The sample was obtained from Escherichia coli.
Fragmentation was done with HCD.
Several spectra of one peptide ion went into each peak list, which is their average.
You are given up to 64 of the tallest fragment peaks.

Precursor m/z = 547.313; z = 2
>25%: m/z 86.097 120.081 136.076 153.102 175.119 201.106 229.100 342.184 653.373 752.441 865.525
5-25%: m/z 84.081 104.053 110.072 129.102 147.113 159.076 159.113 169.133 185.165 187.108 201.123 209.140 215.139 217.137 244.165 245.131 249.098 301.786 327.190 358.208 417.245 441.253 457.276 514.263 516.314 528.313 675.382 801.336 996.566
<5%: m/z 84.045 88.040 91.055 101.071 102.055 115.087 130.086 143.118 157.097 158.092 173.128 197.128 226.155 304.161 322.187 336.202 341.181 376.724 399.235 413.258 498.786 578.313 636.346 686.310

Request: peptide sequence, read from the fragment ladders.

The neutral mass of the precursor (m/z 547.313, 2+) is 1092.611 Da.

y ladder from the C-terminus, baseline water + proton = 19.018:
y1 175.119: +156.101 = R
y2 304.161: +129.042 = E
y3 417.245: +113.084 = L/I
y4 516.314: +99.069 = V
y5 653.373: +137.059 = H
y6 752.441: +99.068 = V
y7 865.525: +113.084 = L/I
y8 996.566: +131.041 = M
Step from the last y ion to MH+: 97.05 = P

b series, read from the N-terminus, starting from a proton (1.007):
b2 229.100: +228.093 = perhaps D + L/I, or E + V, or M + P, or N + N (order unknown)
b3 342.184: +113.084 = L/I
b4 441.253: +99.069 = V
b5 578.313: +137.060 = H

Matched peptide: PMIVHVLER. Calculated mass: 1092.611 Da. The masses do not tell L from I, so that choice is not read from the ladders.

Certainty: firm
Peak assignments: 229.100 is b2; 201.106 is a2; 653.373 is y5; 752.441 is y6; 342.184 is b3; 175.119 is y1; 86.097 is imm(L/I); 865.525 is y7; 516.314 is y4; 110.072 is imm(H); 417.245 is y3; 996.566 is y8; 217.137 is internal MI-CO; 327.190 is y5²⁺; 245.131 is internal MI; 104.053 is imm(M); 441.253 is b4; 336.202 is internal VHV; 413.258 is a4; 84.045 is imm(E-H2O); 304.161 is y2; 578.313 is b5; 399.235 is y3-H2O; 102.055 is imm(E); 498.786 is y8²⁺; 376.724 is y6²⁺; 158.092 is y1-NH3; 636.346 is y5-NH3